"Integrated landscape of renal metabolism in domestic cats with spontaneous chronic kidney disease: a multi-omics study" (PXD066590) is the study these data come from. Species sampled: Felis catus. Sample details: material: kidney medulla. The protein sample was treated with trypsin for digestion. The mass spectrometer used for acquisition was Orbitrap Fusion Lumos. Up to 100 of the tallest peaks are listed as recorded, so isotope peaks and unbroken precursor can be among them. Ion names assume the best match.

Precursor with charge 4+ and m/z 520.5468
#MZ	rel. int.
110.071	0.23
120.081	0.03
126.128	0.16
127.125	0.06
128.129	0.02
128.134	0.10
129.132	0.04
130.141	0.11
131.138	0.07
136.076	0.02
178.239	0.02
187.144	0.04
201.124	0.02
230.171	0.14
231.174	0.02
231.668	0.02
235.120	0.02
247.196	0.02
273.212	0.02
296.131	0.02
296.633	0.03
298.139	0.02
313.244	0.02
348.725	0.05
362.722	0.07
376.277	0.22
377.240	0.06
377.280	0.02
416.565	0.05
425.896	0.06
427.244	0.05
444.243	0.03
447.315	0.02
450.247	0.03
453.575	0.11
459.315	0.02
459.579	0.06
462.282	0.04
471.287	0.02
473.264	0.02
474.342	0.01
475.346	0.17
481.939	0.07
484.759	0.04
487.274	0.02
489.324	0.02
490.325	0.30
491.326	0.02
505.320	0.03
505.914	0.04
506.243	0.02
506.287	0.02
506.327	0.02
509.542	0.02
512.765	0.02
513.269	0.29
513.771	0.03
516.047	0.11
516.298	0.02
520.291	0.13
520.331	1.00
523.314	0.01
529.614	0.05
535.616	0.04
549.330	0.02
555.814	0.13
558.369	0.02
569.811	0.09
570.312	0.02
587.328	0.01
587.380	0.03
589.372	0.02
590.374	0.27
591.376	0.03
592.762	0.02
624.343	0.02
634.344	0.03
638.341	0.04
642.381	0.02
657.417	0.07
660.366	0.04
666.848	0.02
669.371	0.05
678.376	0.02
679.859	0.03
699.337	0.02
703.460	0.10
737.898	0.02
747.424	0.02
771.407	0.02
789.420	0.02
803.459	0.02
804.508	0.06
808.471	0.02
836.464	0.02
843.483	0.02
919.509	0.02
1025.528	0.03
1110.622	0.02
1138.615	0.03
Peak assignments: 376.277 y1, 475.346 y2, 590.374 y3, 703.460 y4, 804.508 y5, 471.287 y6++, 377.240 b1, 490.325 b2, 587.380 b3, 362.722 b4++, 427.244 b5++, 462.282 y6-H2O++, 669.371 y10-NH3++, 737.898 y11-NH3++, 679.859 b10-NH3++, 516.047 parent-NH3++++, 235.120 PH internal, 110.071 Imm-H, 120.081 Imm-F, 230.171 cleaved tag, 126.128 reporter, 127.125 reporter, 128.129 reporter, 128.134 reporter, 129.132 reporter, 130.141 reporter, 131.138 reporter, 231.174 cleaved tag 13C, 377.280 y1 13C, 491.326 b2 13C, 516.298 parent-NH3++++ 13C, 591.376 y3 13C
Best hit: [TMT6plex]-FIPHENGIHTIDVK[TMT6plex] isolated at M+1, 90%
PTMs: a TMT 6/10/11-plex tag on the N-terminus and a TMT 6/10/11-plex tag on K14
Explained intensity: 44%
Precursor neutral mass: 2078.158 Da (M+1 peak)